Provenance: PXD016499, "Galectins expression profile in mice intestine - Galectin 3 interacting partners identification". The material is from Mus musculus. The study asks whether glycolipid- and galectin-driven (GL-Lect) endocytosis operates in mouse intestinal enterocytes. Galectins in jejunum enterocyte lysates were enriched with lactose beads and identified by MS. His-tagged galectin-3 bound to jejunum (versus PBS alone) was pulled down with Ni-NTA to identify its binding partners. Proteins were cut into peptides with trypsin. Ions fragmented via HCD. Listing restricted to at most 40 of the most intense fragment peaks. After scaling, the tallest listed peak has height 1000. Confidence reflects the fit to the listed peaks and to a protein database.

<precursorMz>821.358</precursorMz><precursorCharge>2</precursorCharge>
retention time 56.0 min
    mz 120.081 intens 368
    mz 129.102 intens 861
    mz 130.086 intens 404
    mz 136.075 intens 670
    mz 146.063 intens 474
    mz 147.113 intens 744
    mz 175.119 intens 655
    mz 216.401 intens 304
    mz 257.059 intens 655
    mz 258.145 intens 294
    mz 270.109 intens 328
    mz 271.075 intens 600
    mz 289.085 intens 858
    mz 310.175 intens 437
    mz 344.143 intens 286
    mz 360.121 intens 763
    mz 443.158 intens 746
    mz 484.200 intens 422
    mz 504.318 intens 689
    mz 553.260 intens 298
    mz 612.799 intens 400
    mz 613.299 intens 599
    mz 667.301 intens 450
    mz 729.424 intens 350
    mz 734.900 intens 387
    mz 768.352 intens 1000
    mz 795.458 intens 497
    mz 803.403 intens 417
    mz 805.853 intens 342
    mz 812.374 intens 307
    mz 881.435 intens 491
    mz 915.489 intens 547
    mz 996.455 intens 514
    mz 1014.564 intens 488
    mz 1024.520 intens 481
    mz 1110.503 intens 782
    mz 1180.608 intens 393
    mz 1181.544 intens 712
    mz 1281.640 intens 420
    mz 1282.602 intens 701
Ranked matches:
- (+42.01)-MDATANDITNDQYK, moderate, 80%
- something else, very low, 20%
Precursor neutral mass: 1640.701 Da
Matched peaks: 147.113: y1 | 310.175: y2 | 553.260: y4 | 667.301: y5 | 768.352: y6 | 881.435: y7 | 996.455: y8 | 1110.503: y9 | 1181.544: y10 | 1282.602: y11 | 289.085: b2 | 360.121: b3 | 129.102: y1-18 | 130.086: y1-17 | 271.075: b2-18 | 443.158: b4-18 | 146.063: a1 | 136.075: immonium Y